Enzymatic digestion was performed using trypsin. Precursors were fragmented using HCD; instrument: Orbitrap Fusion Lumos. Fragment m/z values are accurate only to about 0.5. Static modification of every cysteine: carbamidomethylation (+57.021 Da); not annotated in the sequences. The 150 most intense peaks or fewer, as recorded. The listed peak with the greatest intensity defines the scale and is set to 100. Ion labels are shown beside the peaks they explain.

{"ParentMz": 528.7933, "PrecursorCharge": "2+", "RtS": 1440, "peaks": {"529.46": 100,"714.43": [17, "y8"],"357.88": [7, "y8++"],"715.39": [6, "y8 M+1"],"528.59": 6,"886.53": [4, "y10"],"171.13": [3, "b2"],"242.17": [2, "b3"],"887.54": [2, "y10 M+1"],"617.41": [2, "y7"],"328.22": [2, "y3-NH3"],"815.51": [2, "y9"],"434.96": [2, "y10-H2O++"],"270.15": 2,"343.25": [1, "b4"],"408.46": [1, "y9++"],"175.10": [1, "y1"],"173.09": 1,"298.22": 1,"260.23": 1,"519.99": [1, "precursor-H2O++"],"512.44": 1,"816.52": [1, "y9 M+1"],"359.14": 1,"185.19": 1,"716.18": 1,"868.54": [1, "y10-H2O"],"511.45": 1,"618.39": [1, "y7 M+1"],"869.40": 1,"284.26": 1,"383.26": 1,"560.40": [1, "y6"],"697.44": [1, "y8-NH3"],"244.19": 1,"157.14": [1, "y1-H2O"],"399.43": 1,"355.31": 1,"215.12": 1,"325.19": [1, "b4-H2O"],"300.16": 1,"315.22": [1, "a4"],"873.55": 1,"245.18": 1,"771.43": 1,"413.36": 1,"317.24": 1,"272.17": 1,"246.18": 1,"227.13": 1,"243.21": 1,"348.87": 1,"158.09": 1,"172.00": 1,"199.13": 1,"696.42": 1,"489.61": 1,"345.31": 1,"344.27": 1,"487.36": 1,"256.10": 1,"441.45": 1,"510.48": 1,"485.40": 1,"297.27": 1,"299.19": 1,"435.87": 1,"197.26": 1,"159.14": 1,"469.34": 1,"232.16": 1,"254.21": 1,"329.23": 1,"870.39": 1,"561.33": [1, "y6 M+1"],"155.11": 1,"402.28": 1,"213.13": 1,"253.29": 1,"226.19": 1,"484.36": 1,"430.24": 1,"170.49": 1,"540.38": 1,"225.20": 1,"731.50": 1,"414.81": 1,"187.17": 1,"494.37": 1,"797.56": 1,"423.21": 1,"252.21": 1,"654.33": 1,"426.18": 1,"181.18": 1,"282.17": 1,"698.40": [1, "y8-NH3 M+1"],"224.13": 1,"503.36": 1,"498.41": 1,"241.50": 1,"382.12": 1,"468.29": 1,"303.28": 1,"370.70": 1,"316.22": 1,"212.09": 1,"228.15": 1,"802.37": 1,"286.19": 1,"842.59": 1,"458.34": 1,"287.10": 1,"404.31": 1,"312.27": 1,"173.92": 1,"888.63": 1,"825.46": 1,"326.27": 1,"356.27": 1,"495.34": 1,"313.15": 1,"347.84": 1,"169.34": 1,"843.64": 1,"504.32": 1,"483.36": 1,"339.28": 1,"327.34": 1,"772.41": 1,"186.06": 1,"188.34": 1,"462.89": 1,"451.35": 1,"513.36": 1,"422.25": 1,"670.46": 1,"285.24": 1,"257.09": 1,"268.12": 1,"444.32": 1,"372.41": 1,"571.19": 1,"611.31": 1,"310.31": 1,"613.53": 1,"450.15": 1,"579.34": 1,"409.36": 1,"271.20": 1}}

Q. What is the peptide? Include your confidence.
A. AVATPGGTGAVR (almost certain)

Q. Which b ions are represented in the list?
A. b2, b3 and b4.

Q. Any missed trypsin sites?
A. No missed cleavages.

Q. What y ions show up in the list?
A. y1, y6, y7, y8, y9 and y10.